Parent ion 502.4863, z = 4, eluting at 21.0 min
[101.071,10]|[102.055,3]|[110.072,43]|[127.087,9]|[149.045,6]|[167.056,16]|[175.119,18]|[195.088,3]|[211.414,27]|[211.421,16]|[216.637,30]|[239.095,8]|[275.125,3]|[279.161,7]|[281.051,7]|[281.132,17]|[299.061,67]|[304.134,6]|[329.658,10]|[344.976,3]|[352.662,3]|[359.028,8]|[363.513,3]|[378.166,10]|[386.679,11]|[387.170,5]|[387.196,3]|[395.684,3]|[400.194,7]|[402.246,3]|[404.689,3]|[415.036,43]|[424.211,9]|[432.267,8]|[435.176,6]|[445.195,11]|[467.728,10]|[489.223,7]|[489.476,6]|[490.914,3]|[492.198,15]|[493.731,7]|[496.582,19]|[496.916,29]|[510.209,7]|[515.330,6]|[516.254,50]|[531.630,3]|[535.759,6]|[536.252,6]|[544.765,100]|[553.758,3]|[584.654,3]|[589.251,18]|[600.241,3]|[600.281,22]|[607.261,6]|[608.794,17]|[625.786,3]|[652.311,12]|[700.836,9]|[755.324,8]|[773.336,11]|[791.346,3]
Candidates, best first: {"EWHGPPSQGPSYHDTRR": "99%"}
Modified residues: none; Precursor error: +0.9 ppm; Explained intensity: 53%; Protein match: SAFB-like transcription modulator (SLTM, Q9NWH9); Neutral mass: 2005.916 Da
Annotated peaks:
ion	m/z
imm Q	101.071
a1	102.055
imm H	110.072
y1	175.119
int. HG	195.088
y3++	216.637
b5++	304.134
b6++	352.662
y9+++	363.513
b7-H2O++	387.170
y6++	424.211
y3	432.267
b3-H2O	435.176
y7++	467.728
b4-H2O	492.198
b4	510.209
y8++	516.254
y9-H2O++	535.759
y9-NH3++	536.252
y9++	544.765
b5-H2O	589.251
int. PSYHD	600.241
y10-NH3++	600.281
b5	607.261
y10++	608.794
y11++	652.311
y12++	700.836
b7-H2O	773.336
b7	791.346

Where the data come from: Taxon: Homo sapiens. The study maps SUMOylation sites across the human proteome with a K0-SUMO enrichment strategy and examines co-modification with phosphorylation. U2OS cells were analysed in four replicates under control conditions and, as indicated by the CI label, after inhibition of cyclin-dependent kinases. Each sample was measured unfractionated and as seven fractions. Conditions of this sample: strain: U2OS; material: cells; extract: SUMO-modified peptides enriched; method: Q Exactive HF, fractionated; fraction: fraction 3. The peptides come from proteins digested with trypsin. Peptide fragmentation: HCD.